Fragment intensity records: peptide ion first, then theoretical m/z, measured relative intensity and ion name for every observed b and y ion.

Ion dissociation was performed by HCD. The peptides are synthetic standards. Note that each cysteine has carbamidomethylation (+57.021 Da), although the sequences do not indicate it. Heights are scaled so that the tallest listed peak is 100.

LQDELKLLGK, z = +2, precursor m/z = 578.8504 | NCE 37
915.551|100 "y(8)"
204.134|96 "y(2)"
430.302|66 "y(4)"
242.150|58 "b(2)"
317.218|52 "y(3)"
558.397|44 "y(5)"
147.113|33 "y(1)"
671.481|30 "y(6)"
800.524|26 "y(7)"
357.177|22 "b(3)"
840.483|20 "b(7)"
486.219|15 "b(4)"
1043.609|12 "y(9)"
522.308|11 "y(9)^2"
727.398|10 "b(6)"
458.279|7 "y(8)^2"
953.567|5 "b(8)"
336.244|4 "y(6)^2"
400.766|2 "y(7)^2"

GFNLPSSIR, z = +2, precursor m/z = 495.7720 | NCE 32
559.320|100 "y(5)"
319.140|24 "b(3)"
786.447|22 "y(7)"
205.097|14 "b(2)"
672.404|12 "y(6)"
175.119|7 "y(1)"
462.267|6 "y(4)"
280.164|4 "y(5)^2"
288.203|2 "y(2)"
375.235|2 "y(3)"
432.224|2 "b(4)"

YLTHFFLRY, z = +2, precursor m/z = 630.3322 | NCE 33
745.403|100 "y(5)"
983.510|71 "y(7)"
441.735|58 "y(6)^2"
882.462|46 "y(6)"
598.335|41 "y(4)"
492.259|36 "y(7)^2"
548.801|23 "y(8)^2"
277.155|21 "b(2)"
539.795|9 "b(8)^2"
182.081|8 "y(1)"
451.266|7 "y(3)"
1096.594|7 "y(8)"
338.182|5 "y(2)"
515.261|4 "b(4)"
378.202|3 "b(3)"
662.330|3 "b(5)"
809.398|2 "b(6)"

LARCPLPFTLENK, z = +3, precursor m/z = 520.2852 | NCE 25
848.451|100 "y(7)"
424.729|44 "y(7)^2"
299.660|42 "b(5)^2"
711.397|39 "b(6)"
356.202|34 "b(6)^2"
604.330|16 "y(5)"
501.260|13 "b(4)"
751.398|13 "y(6)"
404.729|8 "b(7)^2"
598.313|8 "b(5)"
261.156|4 "y(2)"
503.282|4 "y(4)"
390.198|3 "y(3)"
687.864|3 "y(11)^2"
251.134|2 "b(4)^2"
478.263|2 "b(8)^2"
528.787|2 "b(9)^2"
723.382|2 "y(12)^2"
147.113|1 "y(1)"
185.128|1 "b(2)"

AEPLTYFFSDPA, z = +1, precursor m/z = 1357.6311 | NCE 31
187.108|100 "y(2)"
822.403|81 "b(7)"
675.335|80 "b(6)"
298.140|60 "b(3)"
512.271|40 "b(5)"
201.087|39 "b(2)"
302.135|27 "y(3)"
683.304|27 "y(6)"
969.472|25 "b(8)"
411.224|22 "b(4)"

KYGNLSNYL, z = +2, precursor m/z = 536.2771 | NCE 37
132.102|100 "y(1)"
777.389|88 "b(7)"
576.314|63 "b(5)"
295.165|52 "y(2)"
463.230|52 "b(4)"
663.346|23 "b(6)"
292.166|11 "b(2)"
349.187|10 "b(3)"
940.452|9 "b(8)"
332.177|2 "b(6)^2"
409.208|1 "y(3)"

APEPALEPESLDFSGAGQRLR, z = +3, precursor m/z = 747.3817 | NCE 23
972.003|100 "y(18)^2"
766.894|55 "y(14)^2"
298.140|35 "b(3)"
831.416|20 "y(15)^2"
169.097|19 "b(2)"
1036.524|18 "y(19)^2"
887.958|12 "y(16)^2"
923.476|9 "y(17)^2"
496.275|7 "y(9)^2"
579.314|5 "b(6)"
708.356|5 "b(7)"
991.543|5 "y(9)"
466.230|3 "b(5)"
395.193|2 "b(4)"
653.847|2 "y(12)^2"
718.368|1 "y(13)^2"
1085.050|1 "y(20)^2"

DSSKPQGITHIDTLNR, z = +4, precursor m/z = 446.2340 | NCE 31
682.868|100 "y(12)^2"
618.321|74 "y(5)"
731.405|47 "y(6)"
570.312|44 "y(10)^2"
503.294|37 "y(4)"
455.581|31 "y(12)^3"
485.259|25 "y(8)^2"
969.511|22 "y(8)"
289.162|18 "y(2)"
434.735|18 "y(7)^2"
868.464|18 "y(7)"
203.066|15 "b(2)"
498.279|15 "y(13)^3"
634.341|15 "y(11)^2"
1139.617|14 "y(10)"
175.119|12 "y(1)"
556.301|12 "y(15)^3"
402.246|10 "y(3)"
527.290|9 "y(14)^3"
541.801|7 "y(9)^2"
427.214|1 "b(12)^3"